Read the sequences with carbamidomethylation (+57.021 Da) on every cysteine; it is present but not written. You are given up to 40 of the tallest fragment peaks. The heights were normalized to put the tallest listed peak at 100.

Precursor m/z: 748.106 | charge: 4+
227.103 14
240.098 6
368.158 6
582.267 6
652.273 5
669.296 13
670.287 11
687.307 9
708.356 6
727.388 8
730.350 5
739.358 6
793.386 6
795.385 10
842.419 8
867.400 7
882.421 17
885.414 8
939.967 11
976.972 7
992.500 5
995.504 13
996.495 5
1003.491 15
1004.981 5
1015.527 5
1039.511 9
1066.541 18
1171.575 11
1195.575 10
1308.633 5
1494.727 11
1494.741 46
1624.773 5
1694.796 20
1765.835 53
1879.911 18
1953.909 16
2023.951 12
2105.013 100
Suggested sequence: QQQSQSPTPEIAAEWHSLEDFYNRK - probable, 90%
Modifications: none
Elemental formula: C131H193N37O44
Theoretical neutral mass: 2988.4002 Da
Explained intensity: 61%
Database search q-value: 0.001
Stretches of unproven order: Q1-Q5, P7-T8, P9-E10, A13-E14, S17-E19, F21-K25
Peaks accounted for: y(17) 2105.013, y(14) 1765.835, y(13) 1694.796, y(8)-H2O 1066.541, int. PE 227.103, b(6)-H2O 669.296, y(15)++ 939.967, b(6)-NH3 670.287, y(11) 1494.727, y(9) 1171.575, y(20)++ 1195.575, b(6) 687.307, b(8) 885.414, y(5) 727.388, y(6) 842.419, b(8)-H2O 867.400, b(5)-H2O 582.267, b(2)-NH3 240.098, b(3)-NH3 368.158, y(10) 1308.633

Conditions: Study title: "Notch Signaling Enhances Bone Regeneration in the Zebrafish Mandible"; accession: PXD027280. Sample origin: Danio rerio. Recorded for this sample: material: regenerating mandible tissue. The digestion used trypsin. Which instrument? Q Exactive HF. Charge deconvolution was applied to those fragments whose charge was readable.